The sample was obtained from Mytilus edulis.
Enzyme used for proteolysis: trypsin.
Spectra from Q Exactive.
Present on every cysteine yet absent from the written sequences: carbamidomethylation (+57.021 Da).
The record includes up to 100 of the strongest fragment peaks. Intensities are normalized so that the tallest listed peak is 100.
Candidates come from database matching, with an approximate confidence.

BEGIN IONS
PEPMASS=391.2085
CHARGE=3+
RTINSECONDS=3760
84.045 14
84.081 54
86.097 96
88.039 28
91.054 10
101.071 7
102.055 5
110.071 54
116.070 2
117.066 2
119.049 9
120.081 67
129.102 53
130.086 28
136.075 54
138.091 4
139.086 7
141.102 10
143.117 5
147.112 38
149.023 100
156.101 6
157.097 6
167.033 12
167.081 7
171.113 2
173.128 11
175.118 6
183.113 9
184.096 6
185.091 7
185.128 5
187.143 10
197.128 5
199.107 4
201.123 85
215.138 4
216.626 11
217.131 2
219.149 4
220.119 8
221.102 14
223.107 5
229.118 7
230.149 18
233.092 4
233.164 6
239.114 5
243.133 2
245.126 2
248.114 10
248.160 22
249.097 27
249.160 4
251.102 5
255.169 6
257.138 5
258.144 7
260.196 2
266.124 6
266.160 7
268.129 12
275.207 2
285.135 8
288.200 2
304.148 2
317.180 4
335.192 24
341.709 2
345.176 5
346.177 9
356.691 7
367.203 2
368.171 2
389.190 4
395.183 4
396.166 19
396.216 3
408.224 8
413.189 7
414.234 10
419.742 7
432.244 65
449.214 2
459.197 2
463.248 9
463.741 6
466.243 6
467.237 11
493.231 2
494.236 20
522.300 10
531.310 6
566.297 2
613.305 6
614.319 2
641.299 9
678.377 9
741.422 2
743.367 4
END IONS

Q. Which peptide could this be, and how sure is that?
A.
* DLQHFVPSTK | secure, 99%

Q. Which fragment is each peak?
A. 84.045: Q-NH3 immonium | 84.081: K-NH3 immonium | 86.097: L/I immonium | 88.039: a1 | 101.071: Q immonium | 110.071: H immonium | 116.070: y2-NH3++ | 120.081: F immonium | 129.102: y1-H2O | 130.086: y1-NH3 | 147.112: y1 | 157.097: int PS-CO | 167.081: int PS-H2O | 185.091: int PS | 197.128: int VP | 201.123: a2 | 216.626: y4++ | 229.118: b2 | 230.149: y2-H2O | 248.160: y2 | 257.138: int HF-CO | 266.124: int QH | 266.160: y5++ | 285.135: int HF | 317.180: y3-H2O | 335.192: y3 | 408.224: y7++ | 413.189: int QHF | 414.234: y4-H2O | 432.244: y4 | 463.248: y8-H2O++ | 463.741: y8-NH3++ | 466.243: a4 | 494.236: b4 | 531.310: y5 | 613.305: a5 | 641.299: b5 | 678.377: y6

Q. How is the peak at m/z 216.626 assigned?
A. The peak at m/z 216.626 belongs to y4++, i.e. the last 4 residues (PSTK), charge 2+.

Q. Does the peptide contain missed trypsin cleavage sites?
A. None were missed.

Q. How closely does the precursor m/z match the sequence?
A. Expected m/z 391.2084; deviation +0.3 ppm.